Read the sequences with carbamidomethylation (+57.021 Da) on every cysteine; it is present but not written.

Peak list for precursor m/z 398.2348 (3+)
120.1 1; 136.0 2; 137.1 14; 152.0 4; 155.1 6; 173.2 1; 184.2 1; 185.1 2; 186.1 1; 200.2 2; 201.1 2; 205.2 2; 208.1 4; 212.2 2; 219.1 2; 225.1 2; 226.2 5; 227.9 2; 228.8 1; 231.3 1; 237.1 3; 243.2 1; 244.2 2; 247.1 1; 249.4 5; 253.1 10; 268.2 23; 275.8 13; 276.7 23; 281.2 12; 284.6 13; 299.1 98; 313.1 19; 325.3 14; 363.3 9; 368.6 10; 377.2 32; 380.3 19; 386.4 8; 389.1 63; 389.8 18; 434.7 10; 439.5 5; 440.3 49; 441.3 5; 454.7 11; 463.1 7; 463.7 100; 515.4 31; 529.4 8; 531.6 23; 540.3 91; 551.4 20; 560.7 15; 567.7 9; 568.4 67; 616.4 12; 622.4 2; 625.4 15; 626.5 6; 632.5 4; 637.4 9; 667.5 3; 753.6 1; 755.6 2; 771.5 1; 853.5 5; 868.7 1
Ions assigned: {"y1 +K(+8.01)": 155.1, "y2 +A": 226.2, "y3 +V": 325.3, "y4 +D": 440.3, "y5 +Q": 568.4, "y5++": 284.6, "y6 +V": 667.5, "y9++ +K(+8.01)EF": 540.3, "b5": 625.4, "b5++": 313.1, "b6++ +Q": 377.2, "b7++ +D": 434.7, "y1-H2O": 137.1, "y5-NH3": 551.4, "y5-H2O++": 275.8, "y9-H2O++": 531.6, "y4 isotope": 441.3, "b5 isotope": 626.5}
Interpretation: IK(+8.01)EFVQDVAK(+8.01) - 99%
Theoretical neutral mass: 1191.6834 Da
Mass error: -0.7 ppm
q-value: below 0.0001
Order taken from the database: K2-F4

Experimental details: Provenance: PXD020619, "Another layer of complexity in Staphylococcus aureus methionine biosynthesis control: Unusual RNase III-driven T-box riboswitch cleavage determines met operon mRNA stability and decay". Material from Staphylococcus aureus subsp. aureus str. Newman was analysed. Conditions of this sample: strain: Newman; material: cells; medium: chemically defined medium without methionine; treatment: methionine addition after methionine deprivation; dose: 10 mM methionine. The proteins underwent trypsin digestion. MS2 resolution: low (0.5 m/z tolerance).